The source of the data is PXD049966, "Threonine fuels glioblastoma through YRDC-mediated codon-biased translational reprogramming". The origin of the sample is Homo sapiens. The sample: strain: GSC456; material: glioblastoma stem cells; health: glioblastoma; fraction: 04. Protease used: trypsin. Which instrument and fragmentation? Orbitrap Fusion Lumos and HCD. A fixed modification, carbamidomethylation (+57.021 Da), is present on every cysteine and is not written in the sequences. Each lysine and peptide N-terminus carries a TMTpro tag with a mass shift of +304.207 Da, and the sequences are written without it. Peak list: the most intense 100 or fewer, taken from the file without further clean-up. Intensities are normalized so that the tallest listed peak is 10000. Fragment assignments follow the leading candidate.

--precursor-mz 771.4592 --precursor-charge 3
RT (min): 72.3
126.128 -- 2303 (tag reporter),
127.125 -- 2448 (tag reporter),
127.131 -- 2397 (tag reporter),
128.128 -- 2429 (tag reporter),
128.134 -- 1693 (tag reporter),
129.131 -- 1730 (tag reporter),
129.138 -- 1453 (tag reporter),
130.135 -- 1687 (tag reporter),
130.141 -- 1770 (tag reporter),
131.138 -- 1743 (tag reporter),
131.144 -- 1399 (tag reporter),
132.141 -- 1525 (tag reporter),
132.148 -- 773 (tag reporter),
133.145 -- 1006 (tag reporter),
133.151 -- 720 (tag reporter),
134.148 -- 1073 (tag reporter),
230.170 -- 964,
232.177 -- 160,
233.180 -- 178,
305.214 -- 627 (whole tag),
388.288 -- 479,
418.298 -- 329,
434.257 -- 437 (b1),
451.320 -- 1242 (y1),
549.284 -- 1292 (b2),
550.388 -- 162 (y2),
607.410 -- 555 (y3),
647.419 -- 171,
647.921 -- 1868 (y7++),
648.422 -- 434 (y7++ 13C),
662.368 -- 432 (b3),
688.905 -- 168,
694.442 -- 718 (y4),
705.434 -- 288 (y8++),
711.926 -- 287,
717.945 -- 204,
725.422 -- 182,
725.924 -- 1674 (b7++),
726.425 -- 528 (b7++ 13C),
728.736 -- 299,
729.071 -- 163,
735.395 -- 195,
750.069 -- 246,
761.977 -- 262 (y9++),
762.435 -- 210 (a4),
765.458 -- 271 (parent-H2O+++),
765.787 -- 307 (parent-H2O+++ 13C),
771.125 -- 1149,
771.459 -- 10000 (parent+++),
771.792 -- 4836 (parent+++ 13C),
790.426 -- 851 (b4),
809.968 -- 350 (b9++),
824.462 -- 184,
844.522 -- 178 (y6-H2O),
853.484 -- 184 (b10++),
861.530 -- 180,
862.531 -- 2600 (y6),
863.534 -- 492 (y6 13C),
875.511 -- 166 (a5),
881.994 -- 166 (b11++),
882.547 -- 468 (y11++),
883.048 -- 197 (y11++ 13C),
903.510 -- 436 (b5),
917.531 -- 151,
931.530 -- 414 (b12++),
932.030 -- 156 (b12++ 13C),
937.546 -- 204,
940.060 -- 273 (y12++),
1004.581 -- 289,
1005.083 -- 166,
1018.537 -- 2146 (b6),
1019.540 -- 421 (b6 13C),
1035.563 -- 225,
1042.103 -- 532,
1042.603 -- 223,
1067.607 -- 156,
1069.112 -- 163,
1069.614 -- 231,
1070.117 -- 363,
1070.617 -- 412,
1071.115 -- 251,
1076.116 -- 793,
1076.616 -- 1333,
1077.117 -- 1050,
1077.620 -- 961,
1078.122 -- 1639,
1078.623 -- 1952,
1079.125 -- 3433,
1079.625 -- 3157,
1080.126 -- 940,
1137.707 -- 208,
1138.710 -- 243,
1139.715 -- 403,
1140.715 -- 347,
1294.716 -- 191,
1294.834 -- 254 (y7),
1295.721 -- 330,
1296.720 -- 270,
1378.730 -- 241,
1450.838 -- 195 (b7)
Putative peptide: EDLQLDKPASGVK
ID confidence: 99%
Chemical formula: C84[13C]21H177N19[15N]6O31 | Monoisotopic mass: 2311.3569 Da | Mass error: -0.5 ppm | Matched intensity: 70% | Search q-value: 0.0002 | Protein match: General transcription factor II-I (GTF2I, P78347) | Taxon: Homo sapiens | Order taken from the database: P8-A9